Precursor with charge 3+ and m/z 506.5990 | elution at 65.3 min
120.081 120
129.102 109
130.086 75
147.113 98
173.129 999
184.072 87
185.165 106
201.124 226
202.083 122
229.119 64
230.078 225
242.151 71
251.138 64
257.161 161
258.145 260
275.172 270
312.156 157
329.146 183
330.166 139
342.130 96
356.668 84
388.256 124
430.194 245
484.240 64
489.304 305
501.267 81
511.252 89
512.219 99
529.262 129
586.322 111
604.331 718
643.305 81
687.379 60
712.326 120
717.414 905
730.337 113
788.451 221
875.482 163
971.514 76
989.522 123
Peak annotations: a(2)+ 173.129 | y(6)+ 717.414 | y(5)+ 604.331 | y(4)+ 489.304 | y(2)+ 275.172 | y(2)-NH3+ 258.145 | b(4)+ 430.194 | b(2)+ 201.124 | ND internal 230.078 | y(7)+ 788.451 | NDV internal 329.146 | y(8)+ 875.482 | y(2)-H2O+ 257.161 | LDT-H2O internal 312.156 | LDT internal 330.166 | b(5)+ 529.262 | y(3)+ 388.256 | y(9)+ 989.522 | NS internal 202.083 | b(7)-H2O+ 712.326 | b(7)+ 730.337 | y(5)-H2O+ 586.322 | y(1)-H2O+ 129.102 | y(1)+ 147.113 | b(5)-H2O+ 511.252 | NS-H2O internal 184.072 | a(5)+ 501.267 | b(6)+ 643.305 | y(9)-H2O+ 971.514 | y(1)-NH3+ 130.086 | IQ internal 242.151 | LD internal 229.119
Potential peptides:
1. SLNDVNSALDTIQK (99%)
Modifications: none
Calculated monoisotopic mass: 1516.7733 Da
Mass error: +1.2 ppm
Intensity explained: 91%
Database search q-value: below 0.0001
Source protein: K(+) efflux antiporter 2 (KIW84_033671, A0A9D4XWH9)
Position in protein: 208-221
Taxon: Pisum sativum
Observed mass: 1516.775 Da
Order taken from the database: S1-L2, N3-D4

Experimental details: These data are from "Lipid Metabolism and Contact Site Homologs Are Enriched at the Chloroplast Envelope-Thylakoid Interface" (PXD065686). The sample comes from Lathyrus oleraceus. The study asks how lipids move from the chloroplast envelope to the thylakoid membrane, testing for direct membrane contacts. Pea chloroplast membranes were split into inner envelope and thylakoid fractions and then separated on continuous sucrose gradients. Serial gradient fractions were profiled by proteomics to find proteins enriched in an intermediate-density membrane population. The sample: material: chloroplast membrane fraction; extract: sucrose gradient membrane fraction, in-gel tryptic digest. Cleavage enzyme: trypsin. Mass spectrometer: Orbitrap Eclipse.